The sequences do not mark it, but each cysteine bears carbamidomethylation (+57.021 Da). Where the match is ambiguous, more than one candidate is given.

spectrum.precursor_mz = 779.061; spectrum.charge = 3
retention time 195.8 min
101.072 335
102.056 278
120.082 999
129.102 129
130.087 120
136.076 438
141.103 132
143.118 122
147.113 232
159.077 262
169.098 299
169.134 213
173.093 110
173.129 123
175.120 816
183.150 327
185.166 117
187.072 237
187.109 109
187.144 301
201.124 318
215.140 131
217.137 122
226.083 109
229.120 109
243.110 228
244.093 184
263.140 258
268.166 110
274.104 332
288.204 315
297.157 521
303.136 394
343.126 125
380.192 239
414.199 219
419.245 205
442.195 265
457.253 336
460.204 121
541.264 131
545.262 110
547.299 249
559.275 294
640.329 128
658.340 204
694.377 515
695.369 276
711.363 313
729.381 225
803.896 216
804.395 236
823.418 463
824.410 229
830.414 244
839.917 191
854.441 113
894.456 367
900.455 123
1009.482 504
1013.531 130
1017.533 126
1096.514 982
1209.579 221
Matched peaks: [(175.120, "y1"), (288.204, "y2"), (419.245, "y3"), (547.299, "y4"), (694.377, "y5"), (823.418, "y6"), (894.456, "y7"), (1009.482, "y8"), (1096.514, "y9"), (803.896, "y14 2+"), (159.077, "b2"), (274.104, "b3"), (460.204, "b5"), (559.275, "b6"), (658.340, "b7"), (729.381, "b8"), (830.414, "y15-H2O 2+"), (343.126, "b4-H2O"), (442.195, "b5-H2O"), (541.264, "b6-H2O"), (640.329, "b7-H2O"), (711.363, "b8-H2O"), (141.103, "int AP-CO"), (169.098, "int AP"), (173.129, "int LS-CO"), (187.072, "int N(deam)A"), (187.109, "int SV"), (187.144, "int TL-CO"), (201.124, "int LS"), (215.140, "int TL"), (268.166, "int VAP"), (297.157, "int PAQ"), (101.072, "immonium Q"), (102.056, "immonium E"), (120.082, "immonium F"), (804.395, "y14 2+ M+1")]
Peptide call: TGDSVVVAPAQTLSN(deam)AEFQMLR (near certain, 99%)
Organism: Homo sapiens; Precursor neutral mass: 2334.161 Da

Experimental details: Sample origin: Homo sapiens. Experimental condition: method: Q Exactive, LC-MS/MS. Fragmentation method: HCD.